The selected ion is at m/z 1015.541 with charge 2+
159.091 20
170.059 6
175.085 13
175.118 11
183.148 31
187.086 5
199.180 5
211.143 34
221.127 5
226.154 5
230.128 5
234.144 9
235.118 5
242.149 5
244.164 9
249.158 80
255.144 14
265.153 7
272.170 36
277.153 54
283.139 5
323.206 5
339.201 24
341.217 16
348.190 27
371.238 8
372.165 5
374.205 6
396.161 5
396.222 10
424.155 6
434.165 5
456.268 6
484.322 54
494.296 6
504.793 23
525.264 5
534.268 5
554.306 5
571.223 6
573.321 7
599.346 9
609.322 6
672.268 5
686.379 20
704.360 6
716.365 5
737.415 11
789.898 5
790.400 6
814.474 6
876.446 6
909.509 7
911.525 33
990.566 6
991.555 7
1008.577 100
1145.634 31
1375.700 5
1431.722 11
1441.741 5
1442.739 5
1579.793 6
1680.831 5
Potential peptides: {"(+26)-IAYSKDFETLKVDFLSK": 0.35, "none of these": 0.65}
Peak annotations:
mz,ion
183.148,a2
211.143,b2
234.144,y2
374.205,b3
494.296,y4
609.322,y5
704.360,b6
1441.741,y12
1442.739,y12 13C

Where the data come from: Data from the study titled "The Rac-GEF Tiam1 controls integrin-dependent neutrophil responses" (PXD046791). In terms of species, the sample is from Mus musculus. GST-Rac1-G15A pull-down on glutathione beads from fMLP-treated neutrophils; short SDS-PAGE, in-gel trypsin digestion, high-pH reversed-phase fractionation into four fractions (Oasis HLB tips); nanoLC-MS/MS on Orbitrap with FAIMS-Pro. Conditions of this sample: material: neutrophils; treatment: fMLP; bait GST-Rac1-G15A; extract: GST-Rac1-G15A pull-down, high-pH reversed-phase fractions. Cleavage enzyme: trypsin. Instrument and fragmentation method: Orbitrap Fusion Lumos, HCD.